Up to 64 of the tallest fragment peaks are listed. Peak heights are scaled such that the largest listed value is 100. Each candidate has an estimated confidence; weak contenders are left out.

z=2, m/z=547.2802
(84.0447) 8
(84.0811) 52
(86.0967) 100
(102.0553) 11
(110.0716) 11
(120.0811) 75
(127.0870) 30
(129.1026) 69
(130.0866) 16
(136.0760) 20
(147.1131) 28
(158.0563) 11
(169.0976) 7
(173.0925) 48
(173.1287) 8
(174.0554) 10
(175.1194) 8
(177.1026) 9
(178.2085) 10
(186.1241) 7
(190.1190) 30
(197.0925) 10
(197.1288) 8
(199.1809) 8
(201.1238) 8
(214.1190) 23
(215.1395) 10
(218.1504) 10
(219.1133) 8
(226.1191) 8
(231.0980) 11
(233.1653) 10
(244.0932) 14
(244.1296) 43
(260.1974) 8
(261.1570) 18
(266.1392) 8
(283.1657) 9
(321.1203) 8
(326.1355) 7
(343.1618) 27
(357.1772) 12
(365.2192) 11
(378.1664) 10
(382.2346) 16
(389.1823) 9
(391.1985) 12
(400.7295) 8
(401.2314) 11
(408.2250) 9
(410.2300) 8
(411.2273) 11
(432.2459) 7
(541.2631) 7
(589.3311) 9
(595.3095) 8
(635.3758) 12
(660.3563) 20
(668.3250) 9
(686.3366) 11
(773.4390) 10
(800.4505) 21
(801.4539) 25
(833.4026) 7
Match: KN[Deamidated]QLNSFNK
Chance of being right: 50%
Other contenders: KNQLN[Deamidated]SFNK (30%); KNQ[Deamidated]LNSFNK (5%)
Measured neutral mass: 1092.546 Da
Labelled peaks (top candidate): immonium Q-NH3 84.0447; immonium K-NH3 84.0811; immonium L/I 86.0967; immonium F 120.0811; y1-H2O 129.1026; y1-NH3 130.0866; y1 147.1131; b2-H2O 226.1191; b2 244.1296; y2 261.1570; internal-N[Deamidated]QL 357.1772; y3-NH3 391.1985; y3 408.2250

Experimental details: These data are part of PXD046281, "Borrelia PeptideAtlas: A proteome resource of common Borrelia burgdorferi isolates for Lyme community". Taxon: Borreliella burgdorferi. The sample: run type: fraction series; strain: B31-5A4; extract: total proteome, high pH reversed-phase fractionation; fraction: fraction 8.